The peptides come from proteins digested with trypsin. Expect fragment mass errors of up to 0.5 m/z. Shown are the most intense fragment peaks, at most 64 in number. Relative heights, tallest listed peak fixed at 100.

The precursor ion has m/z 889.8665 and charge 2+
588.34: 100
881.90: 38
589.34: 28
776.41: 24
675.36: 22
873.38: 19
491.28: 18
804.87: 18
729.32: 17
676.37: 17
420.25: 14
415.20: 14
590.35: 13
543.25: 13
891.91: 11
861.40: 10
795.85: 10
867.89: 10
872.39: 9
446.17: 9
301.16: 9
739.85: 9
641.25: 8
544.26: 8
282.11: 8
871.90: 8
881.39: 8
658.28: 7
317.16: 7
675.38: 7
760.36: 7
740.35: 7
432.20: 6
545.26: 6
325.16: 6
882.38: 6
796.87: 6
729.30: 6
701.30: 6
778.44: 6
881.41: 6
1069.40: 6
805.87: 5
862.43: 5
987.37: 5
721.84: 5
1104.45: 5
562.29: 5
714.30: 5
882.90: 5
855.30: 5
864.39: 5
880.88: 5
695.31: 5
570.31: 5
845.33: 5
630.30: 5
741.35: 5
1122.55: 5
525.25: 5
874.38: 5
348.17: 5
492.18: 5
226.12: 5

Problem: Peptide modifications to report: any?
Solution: Yes; carbamidomethylation on C8.

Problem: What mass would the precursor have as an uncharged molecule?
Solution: Using (m/z − 1.00728) × 2, the mass is 1777.718 Da.

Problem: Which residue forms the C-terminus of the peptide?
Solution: Lysine (K)

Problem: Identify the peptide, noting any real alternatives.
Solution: GNENQDAC[Carbamidomethyl]NTSPASADK
Assignment confidence: firm, 99%

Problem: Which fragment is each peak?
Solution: y6+ 588.34 | y6+ iso1 589.34 | y8+ 776.41 | y7+ 675.36 | y9-NH3+ 873.38 | y5+ 491.28 | b7+ 729.32 | y4+ 420.25 | b4+ 415.20 | b5+ 543.25 | y16++ or a8+ 861.40 | b8-NH3+ or y9-H2O+ 872.39 | b3+ 301.16 | y14++ 739.85 | b6-NH3+ 641.25 | b6+ 658.28 | a7+ 701.30 | b10+ 1104.45 | precursor-H2O++ 880.88 | y6-H2O+ 570.31 | a6+ 630.30 | b5-H2O+ 525.25 | y9-NH3+ iso1 874.38 | y5+ iso1 492.18

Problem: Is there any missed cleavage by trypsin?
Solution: No.

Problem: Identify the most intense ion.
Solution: The signal at m/z 588.34 is annotated y6+: the last 6 residues (PASADK), charge 1+.